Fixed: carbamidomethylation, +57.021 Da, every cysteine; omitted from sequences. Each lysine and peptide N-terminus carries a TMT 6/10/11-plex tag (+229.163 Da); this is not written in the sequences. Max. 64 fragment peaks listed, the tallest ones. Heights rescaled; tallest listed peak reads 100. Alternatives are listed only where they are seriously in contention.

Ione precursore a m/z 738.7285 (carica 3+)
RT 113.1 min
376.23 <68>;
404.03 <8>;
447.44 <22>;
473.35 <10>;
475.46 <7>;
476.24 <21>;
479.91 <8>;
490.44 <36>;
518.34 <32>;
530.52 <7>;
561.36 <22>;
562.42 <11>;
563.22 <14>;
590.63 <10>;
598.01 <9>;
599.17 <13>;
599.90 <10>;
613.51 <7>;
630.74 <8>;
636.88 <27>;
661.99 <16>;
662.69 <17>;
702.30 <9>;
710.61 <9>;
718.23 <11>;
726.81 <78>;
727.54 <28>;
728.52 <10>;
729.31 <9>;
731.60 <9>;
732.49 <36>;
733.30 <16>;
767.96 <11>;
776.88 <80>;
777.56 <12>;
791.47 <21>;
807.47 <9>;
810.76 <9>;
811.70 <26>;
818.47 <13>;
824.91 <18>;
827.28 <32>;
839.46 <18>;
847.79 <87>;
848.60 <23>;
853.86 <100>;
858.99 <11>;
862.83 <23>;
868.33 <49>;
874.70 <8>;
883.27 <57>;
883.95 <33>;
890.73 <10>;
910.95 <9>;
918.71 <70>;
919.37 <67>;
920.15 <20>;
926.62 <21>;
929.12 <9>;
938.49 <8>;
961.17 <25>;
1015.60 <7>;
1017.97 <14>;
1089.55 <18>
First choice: QLNLIDYGDQYTANK - 0.99
Elemental formula: C93[13C]8H158N22[15N]2O31
Theoretical neutral mass: 2213.1734 Da
Share of listed intensity explained: 24%
Backbone bonds with an ion: 8 of 14
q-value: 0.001
Organism: Sparus aurata
Neutral mass: 2213.164 Da
Order not shown by the fragments: L2-I5, G8-Y11
Peak identities:
y1: 376.23
y2-NH3: 473.35
y2: 490.44
y3: 561.36
y3 isotope: 562.42
y8++: 563.22
y10++: 702.30
b11++: 776.88
b5: 811.70
b12++: 827.28
b6: 926.62
y14++: 929.12
b7: 1089.55

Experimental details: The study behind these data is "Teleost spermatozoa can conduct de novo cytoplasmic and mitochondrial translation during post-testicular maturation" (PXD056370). Sample organism: Sparus aurata. The peptides come from proteins digested with trypsin. The spectra were recorded with CID fragmentation. Fragment tolerance: 0.5 m/z.